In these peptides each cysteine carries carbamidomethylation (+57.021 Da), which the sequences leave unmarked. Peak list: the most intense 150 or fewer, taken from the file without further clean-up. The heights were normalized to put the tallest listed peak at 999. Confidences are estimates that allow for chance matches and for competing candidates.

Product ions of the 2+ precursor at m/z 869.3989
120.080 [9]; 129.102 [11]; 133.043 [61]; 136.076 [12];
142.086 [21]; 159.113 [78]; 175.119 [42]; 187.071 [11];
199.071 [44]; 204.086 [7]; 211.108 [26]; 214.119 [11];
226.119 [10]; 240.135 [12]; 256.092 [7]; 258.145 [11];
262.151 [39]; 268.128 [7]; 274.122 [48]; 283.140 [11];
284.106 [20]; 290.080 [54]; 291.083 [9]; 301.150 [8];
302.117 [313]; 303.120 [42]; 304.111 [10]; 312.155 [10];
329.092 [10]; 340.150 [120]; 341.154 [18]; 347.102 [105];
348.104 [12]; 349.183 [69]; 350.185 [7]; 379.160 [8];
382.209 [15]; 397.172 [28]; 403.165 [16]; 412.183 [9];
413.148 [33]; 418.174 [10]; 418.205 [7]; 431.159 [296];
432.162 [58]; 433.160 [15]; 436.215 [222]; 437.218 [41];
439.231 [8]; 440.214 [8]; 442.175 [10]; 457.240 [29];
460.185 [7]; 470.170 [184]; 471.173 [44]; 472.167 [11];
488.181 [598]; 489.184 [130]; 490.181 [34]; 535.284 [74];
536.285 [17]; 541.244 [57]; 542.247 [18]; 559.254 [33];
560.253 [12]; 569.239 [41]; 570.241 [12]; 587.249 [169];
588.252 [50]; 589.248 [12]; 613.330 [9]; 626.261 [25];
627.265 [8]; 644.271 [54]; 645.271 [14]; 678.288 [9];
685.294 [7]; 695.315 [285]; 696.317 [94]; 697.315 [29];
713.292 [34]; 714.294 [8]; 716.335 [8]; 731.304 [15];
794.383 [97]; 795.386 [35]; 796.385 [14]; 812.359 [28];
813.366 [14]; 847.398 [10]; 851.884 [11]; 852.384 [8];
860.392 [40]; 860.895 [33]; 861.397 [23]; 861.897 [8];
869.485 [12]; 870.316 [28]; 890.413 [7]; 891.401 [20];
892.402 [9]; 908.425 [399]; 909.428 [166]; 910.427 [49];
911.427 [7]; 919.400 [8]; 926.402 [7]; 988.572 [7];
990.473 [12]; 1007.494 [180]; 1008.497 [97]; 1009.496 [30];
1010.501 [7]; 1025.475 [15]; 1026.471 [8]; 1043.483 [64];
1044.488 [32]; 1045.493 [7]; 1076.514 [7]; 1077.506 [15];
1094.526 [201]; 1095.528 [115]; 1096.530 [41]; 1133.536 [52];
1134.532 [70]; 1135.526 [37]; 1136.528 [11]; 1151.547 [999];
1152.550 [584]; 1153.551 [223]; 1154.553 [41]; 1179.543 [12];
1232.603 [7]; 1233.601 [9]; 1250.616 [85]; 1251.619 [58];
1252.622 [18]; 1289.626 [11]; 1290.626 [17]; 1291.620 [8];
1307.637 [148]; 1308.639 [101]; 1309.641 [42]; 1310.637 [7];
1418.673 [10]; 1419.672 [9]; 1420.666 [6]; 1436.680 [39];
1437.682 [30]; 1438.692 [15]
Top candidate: [+27.9949]-LCEGVGSVNVCVSSSR (fair, 80%)
Peak assignments:
175.119 y1 +R
262.151 y2 +S
349.183 y3 +S
436.215 y4 +S
535.284 y5 +V
695.315 y6 +C
794.383 y7 +V
908.425 y8 +N
1007.494 y9 +V
1094.526 y10 +S
1151.547 y11 +G
1250.616 y12 +V
1307.637 y13 +G
1436.680 y14 +E
142.086 b1 +[+27.9949]-L
302.117 b2 +C
431.159 b3 +E
488.181 b4 +G
587.249 b5 +V
644.271 b6 +G
731.304 b7 +S
1043.483 b10 +VNV
418.205 y4-H2O
678.288 y6-NH3
890.413 y8-H2O
891.401 y8-NH3
990.473 y9-NH3
1076.514 y10-H2O
1077.506 y10-NH3
1133.536 y11-H2O
1232.603 y12-H2O
1289.626 y13-H2O
1418.673 y14-H2O
284.106 b2-H2O
413.148 b3-H2O
470.170 b4-H2O
569.239 b5-H2O
626.261 b6-H2O
713.292 b7-H2O
812.359 b8-H2O
926.402 b9-H2O
1025.475 b10-H2O
274.122 a2
403.165 a3
460.185 a4
559.254 a5
860.392 precursor-H2O++
187.071 int(EG)
214.119 int(VN)
283.140 int(SVN-H2O)
290.080 int(CE)
301.150 int(SVN)
329.092 int(CEG-H2O)
347.102 int(CEG)
133.043 imm(C(cam))
291.083 int(CE) isotope
303.120 b2 isotope
348.104 int(CEG) isotope
350.185 y3 isotope
432.162 b3 isotope
437.218 y4 isotope
471.173 b4-H2O isotope
489.184 b4 isotope
536.285 y5 isotope
560.253 a5 isotope
570.241 b5-H2O isotope
588.252 b5 isotope
627.265 b6-H2O isotope
645.271 b6 isotope
696.317 y6 isotope
697.315 y6 2nd isotope
714.294 b7-H2O isotope
795.386 y7 isotope
796.385 y7 2nd isotope
813.366 b8-H2O isotope
860.895 precursor-H2O++ isotope
861.397 precursor-H2O++ 2nd isotope
861.897 precursor-H2O++ 3rd isotope
892.402 y8-NH3 isotope
909.428 y8 isotope
910.427 y8 2nd isotope
911.427 y8 3rd isotope
1008.497 y9 isotope
1009.496 y9 2nd isotope
1010.501 y9 3rd isotope
1026.471 b10-H2O isotope
1044.488 b10 isotope
1045.493 b10 2nd isotope
1095.528 y10 isotope
1096.530 y10 2nd isotope
1134.532 y11-H2O isotope
1135.526 y11-H2O 2nd isotope
1136.528 y11-H2O 3rd isotope
1152.550 y11 isotope
1153.551 y11 2nd isotope
1154.553 y11 3rd isotope
1233.601 y12-H2O isotope
1251.619 y12 isotope
1252.622 y12 2nd isotope
1290.626 y13-H2O isotope
1291.620 y13-H2O 2nd isotope
1308.639 y13 isotope
1309.641 y13 2nd isotope
1310.637 y13 3rd isotope
1419.672 y14-H2O isotope
1420.666 y14-H2O 2nd isotope
1437.682 y14 isotope
1438.692 y14 2nd isotope

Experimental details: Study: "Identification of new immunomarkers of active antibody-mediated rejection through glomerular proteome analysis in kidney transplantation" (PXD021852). Taxon: Homo sapiens. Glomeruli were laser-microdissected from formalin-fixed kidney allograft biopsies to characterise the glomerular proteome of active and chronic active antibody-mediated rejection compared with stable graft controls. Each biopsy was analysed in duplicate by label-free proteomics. The sample: material: laser-microdissected glomeruli from FFPE kidney allograft biopsy. The enzyme used for digestion was trypsin. Analysis was carried out on Orbitrap Fusion Lumos.